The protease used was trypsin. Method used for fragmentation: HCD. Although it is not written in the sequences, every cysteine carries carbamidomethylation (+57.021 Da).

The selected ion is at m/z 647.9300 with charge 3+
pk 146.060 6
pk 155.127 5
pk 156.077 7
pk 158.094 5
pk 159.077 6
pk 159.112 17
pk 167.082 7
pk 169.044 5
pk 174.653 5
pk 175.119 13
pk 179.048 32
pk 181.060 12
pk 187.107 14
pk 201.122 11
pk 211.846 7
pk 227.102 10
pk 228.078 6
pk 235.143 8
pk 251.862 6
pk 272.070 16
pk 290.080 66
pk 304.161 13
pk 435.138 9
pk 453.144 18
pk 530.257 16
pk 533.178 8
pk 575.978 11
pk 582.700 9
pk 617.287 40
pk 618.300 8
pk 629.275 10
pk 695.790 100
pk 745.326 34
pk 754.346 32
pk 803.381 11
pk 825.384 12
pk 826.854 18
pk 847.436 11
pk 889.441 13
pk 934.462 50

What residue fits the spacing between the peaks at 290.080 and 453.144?
The gap is 163.064, which matches tyrosine (Y), residue mass 163.063.

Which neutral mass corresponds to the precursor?
1940.768 Da, which is the difference m/z − 1.00728 multiplied by 3.

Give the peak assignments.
[(158.094, "y1-NH3"), (175.119, "y1"), (227.102, "int(PE)"), (272.070, "b2-H2O"), (290.080, "b2"), (304.161, "y2"), (453.144, "b3"), (530.257, "y4"), (617.287, "y5"), (695.790, "y12²⁺"), (745.326, "y13²⁺"), (754.346, "y6"), (825.384, "y7"), (826.854, "y14²⁺")]

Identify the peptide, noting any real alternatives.
CQ(+0.98)YVGNCSFAHSPEER
ID confidence: probable
Other candidates: -

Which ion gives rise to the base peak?
m/z 695.790: y12²⁺, the last 12 residues (GNCSFAHSPEER), charge 2+.

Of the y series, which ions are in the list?
y1, y2, y4, y5, y6, y7, y12, y13 and y14.